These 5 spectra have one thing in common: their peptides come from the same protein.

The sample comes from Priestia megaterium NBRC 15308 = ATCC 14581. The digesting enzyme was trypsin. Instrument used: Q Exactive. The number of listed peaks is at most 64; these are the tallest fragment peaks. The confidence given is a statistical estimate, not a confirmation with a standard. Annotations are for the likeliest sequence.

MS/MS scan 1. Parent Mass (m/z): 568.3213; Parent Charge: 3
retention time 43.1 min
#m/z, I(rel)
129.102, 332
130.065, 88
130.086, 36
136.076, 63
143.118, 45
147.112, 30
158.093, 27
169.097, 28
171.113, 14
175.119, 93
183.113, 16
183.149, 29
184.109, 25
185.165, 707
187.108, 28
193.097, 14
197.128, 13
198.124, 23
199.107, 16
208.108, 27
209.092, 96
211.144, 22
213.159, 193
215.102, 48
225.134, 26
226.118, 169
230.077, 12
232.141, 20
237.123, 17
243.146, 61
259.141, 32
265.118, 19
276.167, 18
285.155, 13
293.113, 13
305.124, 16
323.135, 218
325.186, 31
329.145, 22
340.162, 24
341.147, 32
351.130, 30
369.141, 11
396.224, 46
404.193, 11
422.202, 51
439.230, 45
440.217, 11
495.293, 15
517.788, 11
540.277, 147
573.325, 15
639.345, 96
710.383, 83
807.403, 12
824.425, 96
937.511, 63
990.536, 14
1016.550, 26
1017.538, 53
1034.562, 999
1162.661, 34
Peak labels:
mz,ion
136.076,imm Y
143.118,internal-AV-CO
158.093,y1-NH3
171.113,internal-AV
175.119,y1
183.149,internal-PL-CO
185.165,a2
187.108,internal-VD-CO
211.144,internal-PL
213.159,b2
215.102,internal-VD
230.077,internal-DN
237.123,internal-TY-CO
243.146,internal-NK
259.141,y2-NH3
265.118,internal-TY
276.167,y2
285.155,internal-NAV
325.186,internal-PLN
329.145,internal-VDN
396.224,internal-PLNA
422.202,y3-NH3
439.230,y3
495.293,internal-PLNAV
517.788,y9(2+)
540.277,y4
573.325,y10-NH3(2+)
639.345,y5
710.383,y6
807.403,y7-NH3
824.425,y7
937.511,y8
1016.550,y9-H2O
1017.538,y9-NH3
1034.562,y9
1162.661,y10
Rank 1: VIVDNKPLNAVTYTR, secure, 99%

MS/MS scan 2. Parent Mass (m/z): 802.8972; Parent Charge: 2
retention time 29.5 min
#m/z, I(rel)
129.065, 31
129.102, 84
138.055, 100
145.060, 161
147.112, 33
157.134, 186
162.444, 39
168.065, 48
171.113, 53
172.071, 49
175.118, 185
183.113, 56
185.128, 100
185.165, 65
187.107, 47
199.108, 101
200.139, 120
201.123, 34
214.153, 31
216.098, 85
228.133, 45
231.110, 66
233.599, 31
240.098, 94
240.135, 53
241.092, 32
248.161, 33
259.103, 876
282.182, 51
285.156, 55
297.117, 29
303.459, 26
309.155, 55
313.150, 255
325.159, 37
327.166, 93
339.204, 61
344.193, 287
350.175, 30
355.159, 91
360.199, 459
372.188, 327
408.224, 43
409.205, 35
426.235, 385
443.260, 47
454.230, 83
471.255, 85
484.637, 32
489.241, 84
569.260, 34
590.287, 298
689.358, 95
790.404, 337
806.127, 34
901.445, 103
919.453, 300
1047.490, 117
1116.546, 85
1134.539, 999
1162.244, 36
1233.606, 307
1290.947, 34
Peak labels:
mz,ion
145.060,b2
172.071,internal-GN
175.118,y1
183.113,internal-TV-H2O
187.107,internal-VS
200.139,internal-NL-CO
201.123,internal-TV
216.098,internal-SQ
228.133,internal-NL
231.110,a3
241.092,b3-H2O
259.103,b3
285.156,internal-GNL
344.193,a4
355.159,b4-NH3
360.199,y3
372.188,b4
443.260,a5
454.230,b5-NH3
471.255,b5
489.241,y4
590.287,y5
689.358,y6
790.404,y7
919.453,y8
1116.546,b11
1134.539,y10
1233.606,y11
Rank 1: SGNLVSQETVTEGQR, secure, 99%

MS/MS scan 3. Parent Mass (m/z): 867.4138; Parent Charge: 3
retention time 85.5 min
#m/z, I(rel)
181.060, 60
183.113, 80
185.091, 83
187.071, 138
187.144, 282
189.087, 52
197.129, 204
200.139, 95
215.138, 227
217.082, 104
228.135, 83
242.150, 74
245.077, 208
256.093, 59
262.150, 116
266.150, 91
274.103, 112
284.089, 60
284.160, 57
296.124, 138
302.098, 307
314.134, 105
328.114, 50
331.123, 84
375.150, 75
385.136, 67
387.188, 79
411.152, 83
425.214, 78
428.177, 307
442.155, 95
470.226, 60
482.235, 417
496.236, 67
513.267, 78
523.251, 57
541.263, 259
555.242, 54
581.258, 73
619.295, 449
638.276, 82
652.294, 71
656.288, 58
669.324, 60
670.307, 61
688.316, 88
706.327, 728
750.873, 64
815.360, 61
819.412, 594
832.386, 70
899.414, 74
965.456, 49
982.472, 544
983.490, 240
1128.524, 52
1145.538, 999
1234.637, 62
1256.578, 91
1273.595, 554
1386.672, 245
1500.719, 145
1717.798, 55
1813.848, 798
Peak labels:
mz,ion
185.091,internal-PS
187.071,internal-AD
187.144,a2
189.087,internal-TS
197.129,b2-H2O
200.139,internal-NL-CO
215.138,b2
217.082,internal-SE
228.135,internal-NL
242.150,internal-LQ
245.077,internal-DE
256.093,internal-SAD-H2O
262.150,y2
274.103,internal-SAD
284.089,internal-DEG-H2O
284.160,b3-H2O
296.124,internal-PSE-H2O
302.098,internal-DEG
314.134,internal-PSE
331.123,internal-SEN
375.150,internal-TSAD
425.214,y3
428.177,internal-PSEN
470.226,b5-H2O
482.235,y4
541.263,internal-PSENL
619.295,y5
656.288,b7-H2O
669.324,internal-PSENLQ
688.316,y6-H2O
706.327,y6
819.412,y7
965.456,y8-NH3
982.472,y8
1145.538,y9
1256.578,y10-NH3
1273.595,y10
1386.672,y11
1500.719,y12
1813.848,y15
Rank 1: ITSADEGLPSENLQYYLSHGYSR, secure, 99%

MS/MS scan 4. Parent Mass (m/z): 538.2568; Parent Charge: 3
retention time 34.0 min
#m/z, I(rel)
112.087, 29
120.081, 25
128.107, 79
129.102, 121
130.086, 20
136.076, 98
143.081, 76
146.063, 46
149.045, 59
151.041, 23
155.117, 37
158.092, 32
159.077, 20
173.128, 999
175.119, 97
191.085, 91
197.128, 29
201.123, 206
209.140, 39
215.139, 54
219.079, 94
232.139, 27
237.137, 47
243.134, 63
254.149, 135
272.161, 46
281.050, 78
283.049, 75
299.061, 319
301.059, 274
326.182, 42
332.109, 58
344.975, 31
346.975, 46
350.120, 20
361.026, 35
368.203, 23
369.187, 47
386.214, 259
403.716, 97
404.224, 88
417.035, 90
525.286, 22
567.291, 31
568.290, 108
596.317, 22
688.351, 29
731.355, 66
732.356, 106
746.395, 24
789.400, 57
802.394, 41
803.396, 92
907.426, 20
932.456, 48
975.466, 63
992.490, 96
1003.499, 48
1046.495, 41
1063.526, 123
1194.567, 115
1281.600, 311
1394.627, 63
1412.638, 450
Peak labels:
mz,ion
112.087,imm R-NH3
136.076,imm Y
158.092,y1-NH3
173.128,a2
175.119,y1
191.085,internal-MS-CO
201.123,b2
219.079,internal-MS
232.139,y2
332.109,internal-MSM-H2O
350.120,internal-MSM
368.203,y4-H2O
369.187,y4-NH3
386.214,y4
403.716,y7(2+)
525.286,y5-NH3
688.351,y6-NH3
789.400,y7-NH3
975.466,y9-NH3
992.490,y9
1046.495,y10-NH3
1063.526,y10
1194.567,y11
1281.600,y12
1394.627,y13-H2O
1412.638,y13
Rank 1: TVMSMAGETYRPGGR, secure, 99%

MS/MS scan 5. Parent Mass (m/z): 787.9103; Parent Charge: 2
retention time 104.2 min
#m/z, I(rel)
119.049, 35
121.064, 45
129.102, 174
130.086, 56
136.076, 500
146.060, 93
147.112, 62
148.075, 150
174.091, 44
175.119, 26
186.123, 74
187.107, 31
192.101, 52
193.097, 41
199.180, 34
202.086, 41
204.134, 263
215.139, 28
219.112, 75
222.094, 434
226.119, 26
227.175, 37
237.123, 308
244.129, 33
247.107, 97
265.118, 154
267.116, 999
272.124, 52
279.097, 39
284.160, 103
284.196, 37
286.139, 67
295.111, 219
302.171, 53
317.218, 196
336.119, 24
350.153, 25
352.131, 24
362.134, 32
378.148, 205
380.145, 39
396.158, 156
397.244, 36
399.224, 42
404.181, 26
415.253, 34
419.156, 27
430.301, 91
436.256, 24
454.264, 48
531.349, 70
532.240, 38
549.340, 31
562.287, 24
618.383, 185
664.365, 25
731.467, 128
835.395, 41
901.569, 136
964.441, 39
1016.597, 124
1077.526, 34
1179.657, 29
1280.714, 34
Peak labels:
mz,ion
129.102,y1-H2O
130.086,y1-NH3
136.076,imm Y
147.112,y1
186.123,y2-H2O
187.107,y2-NH3
199.180,internal-LL-CO
204.134,y2
215.139,internal-TL
227.175,internal-LL
237.123,internal-YT-CO
247.107,internal-YT-H2O
265.118,internal-YT
267.116,a2
279.097,internal-YD
284.160,internal-LST-H2O
284.196,internal-GLL
286.139,internal-DGL
295.111,b2
302.171,internal-LST
317.218,y3
336.119,internal-YDG
362.134,internal-TYD-H2O
378.148,b3-H2O
380.145,internal-TYD
396.158,b3
399.224,internal-DGLL
415.253,internal-LLST
430.301,y4
531.349,y5
618.383,y6
731.467,y7
901.569,y9
1016.597,y10
1179.657,y11
1280.714,y12
Rank 1: MYTYDGLLSTLLGK, secure, 99%

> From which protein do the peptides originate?
serine-type D-Ala-D-Ala carboxypeptidase (BG04_2894, A0A0B6AAY1).

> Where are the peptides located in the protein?
VIVDNKPLNAVTYTR (72-86), MYTYDGLLSTLLGK (239-252), ITSADEGLPSENLQYYLSHGYSR (253-275), SGNLVSQETVTEGQR (306-320), TVMSMAGETYRPGGR (465-479).

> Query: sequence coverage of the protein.
Coverage 11% (82/723 residues).